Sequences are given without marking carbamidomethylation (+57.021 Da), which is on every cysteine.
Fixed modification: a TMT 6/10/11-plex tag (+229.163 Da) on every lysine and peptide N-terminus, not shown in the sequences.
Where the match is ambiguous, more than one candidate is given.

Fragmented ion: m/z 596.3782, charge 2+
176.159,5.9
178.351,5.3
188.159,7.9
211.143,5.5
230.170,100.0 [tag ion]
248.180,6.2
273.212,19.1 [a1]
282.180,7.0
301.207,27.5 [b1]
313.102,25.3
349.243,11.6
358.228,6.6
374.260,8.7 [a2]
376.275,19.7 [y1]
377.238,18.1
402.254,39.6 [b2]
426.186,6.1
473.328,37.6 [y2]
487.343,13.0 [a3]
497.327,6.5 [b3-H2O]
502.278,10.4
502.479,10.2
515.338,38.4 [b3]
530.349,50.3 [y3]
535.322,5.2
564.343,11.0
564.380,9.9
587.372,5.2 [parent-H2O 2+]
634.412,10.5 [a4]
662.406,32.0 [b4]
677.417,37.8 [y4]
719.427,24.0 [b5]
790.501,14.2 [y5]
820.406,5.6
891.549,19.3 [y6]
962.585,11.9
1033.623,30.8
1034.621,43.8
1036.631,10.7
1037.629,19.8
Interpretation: ATLFGPK
Certainty: confident
Chemical formula: C51[13C]8H96N10[15N]2O13
Precursor mass error: -0.9 ppm
Share of listed intensity explained: 65%
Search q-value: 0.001
Peptide ends: one end was not made by the enzyme

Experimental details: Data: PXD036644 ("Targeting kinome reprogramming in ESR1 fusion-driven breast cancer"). Species listed for the study: Homo sapiens and Mus musculus. Sample conditions: material: patient-derived xenograft tumor; clinical group: ER-positive breast cancer; fraction: 04. The protease here was trypsin. Spectra from LTQ Orbitrap, fragmentation method HCD.